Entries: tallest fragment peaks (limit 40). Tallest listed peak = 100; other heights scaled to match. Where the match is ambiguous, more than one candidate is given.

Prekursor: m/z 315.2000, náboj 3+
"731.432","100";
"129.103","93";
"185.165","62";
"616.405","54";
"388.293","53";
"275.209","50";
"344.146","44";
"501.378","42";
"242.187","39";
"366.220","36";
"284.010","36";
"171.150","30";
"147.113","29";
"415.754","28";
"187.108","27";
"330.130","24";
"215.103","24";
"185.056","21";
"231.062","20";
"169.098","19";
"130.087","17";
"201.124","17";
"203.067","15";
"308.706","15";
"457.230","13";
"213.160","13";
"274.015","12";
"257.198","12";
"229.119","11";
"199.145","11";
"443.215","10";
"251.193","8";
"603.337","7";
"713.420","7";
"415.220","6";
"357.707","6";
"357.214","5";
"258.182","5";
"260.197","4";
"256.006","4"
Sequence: LVDDILKK (prob. 0.99)
Mods: none
Formula: C43H78N10O13
Monoisotopic mass: 942.5750 Da
Bond coverage: 7 of 7
From protein: Ras-related protein Rab-12 (RAB12, Q6IQ22)
Protein positions: 200-207
Neutral mass: 942.578 Da
Residues the ladder does not order: none
Identified fragments:
"731.432","100" "y6";
"129.103","93" "y1-18";
"185.165","62" "a2";
"616.405","54" "y5";
"388.293","53" "y3";
"275.209","50" "y2";
"344.146","44" "int(DDI)";
"501.378","42" "y4";
"242.187","39" "int(LK)";
"366.220","36" "y6^2+";
"284.010","36" "n/a";
"171.150","30" "n/a";
"147.113","29" "y1";
"415.754","28" "y7^2+";
"187.108","27" "int(VD-28)";
"330.130","24" "int(VDD)";
"215.103","24" "int(VD)";
"185.056","21" "n/a";
"231.062","20" "int(DD)";
"169.098","19" "n/a";
"130.087","17" "y1-17";
"201.124","17" "int(DI-28)";
"203.067","15" "int(DD-28)";
"308.706","15" "y5^2+";
"457.230","13" "int(DDIL)";
"213.160","13" "b2";
"274.015","12" "n/a";
"257.198","12" "y2-18";
"229.119","11" "int(DI)";
"199.145","11" "n/a";
"443.215","10" "b4";
"251.193","8" "y4^2+";
"603.337","7" "n/a";
"713.420","7" "y6-18";
"415.220","6" "a4";
"357.707","6" "y6-17^2+";
"357.214","5" "y6-18^2+";
"258.182","5" "y2-17";
"260.197","4" "n/a";
"256.006","4" "n/a"

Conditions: The sample comes from Homo sapiens. Proteins were subjected to digestion with trypsin. Tandem mass spectra were obtained by HCD.